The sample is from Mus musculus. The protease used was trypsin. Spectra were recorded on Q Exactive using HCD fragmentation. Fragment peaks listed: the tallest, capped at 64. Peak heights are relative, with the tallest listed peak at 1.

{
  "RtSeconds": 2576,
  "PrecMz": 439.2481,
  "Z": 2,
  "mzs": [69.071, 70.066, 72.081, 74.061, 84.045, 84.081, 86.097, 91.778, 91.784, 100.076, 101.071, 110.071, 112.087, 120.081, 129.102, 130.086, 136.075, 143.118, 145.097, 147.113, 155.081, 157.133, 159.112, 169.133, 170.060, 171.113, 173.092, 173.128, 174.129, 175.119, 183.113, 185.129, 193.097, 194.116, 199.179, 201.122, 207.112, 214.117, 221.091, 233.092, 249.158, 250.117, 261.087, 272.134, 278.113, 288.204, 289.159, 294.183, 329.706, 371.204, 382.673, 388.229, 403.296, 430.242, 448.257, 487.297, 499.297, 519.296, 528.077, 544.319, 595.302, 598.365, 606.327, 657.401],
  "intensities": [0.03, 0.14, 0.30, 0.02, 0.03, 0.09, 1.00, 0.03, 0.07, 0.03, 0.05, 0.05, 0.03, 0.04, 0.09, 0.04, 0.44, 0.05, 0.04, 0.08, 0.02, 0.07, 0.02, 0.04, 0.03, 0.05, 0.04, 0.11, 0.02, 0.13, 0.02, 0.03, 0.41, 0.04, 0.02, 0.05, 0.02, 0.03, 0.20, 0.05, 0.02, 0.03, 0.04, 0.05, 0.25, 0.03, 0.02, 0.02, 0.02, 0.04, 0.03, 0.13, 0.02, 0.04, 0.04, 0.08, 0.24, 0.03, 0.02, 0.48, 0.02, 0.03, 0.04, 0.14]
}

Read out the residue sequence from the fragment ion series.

The neutral mass of the precursor (m/z 439.2481, 2+) is 876.482 Da.

From the C-terminus, the y series, with water plus one proton (19.018) as its origin:
y1 175.119: +156.101 = R
y2 289.159: +114.040 = N
y3 388.229: +99.070 = V
y4 487.297: +99.068 = V
y5 544.319: +57.022 = G
y6 657.401: +113.082 = L/I
Whole peptide (MH+) minus the last y ion: 220.09 = tentatively G + Y, order unknown

That gives [gap 220.09]LGVVNR; these steps do not settle the rest. L stands for leucine or isoleucine, which have the same mass.

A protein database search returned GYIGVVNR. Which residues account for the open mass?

- GY: calculated 220.085, observed 220.09
Peptide mass: 876.482 Da (calculated).

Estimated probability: 99%
Matched peaks:
72.081	imm(V)
86.097	imm(L/I)
112.087	imm(R-NH3)
136.075	imm(Y)
143.118	IG-CO internal
171.113	IG internal
175.119	y1
193.097	a2
214.117	VN internal
221.091	b2
272.134	y2-NH3
289.159	y2
371.204	y3-NH3
388.229	y3
430.242	prec-H2O++
487.297	y4
544.319	y5
657.401	y6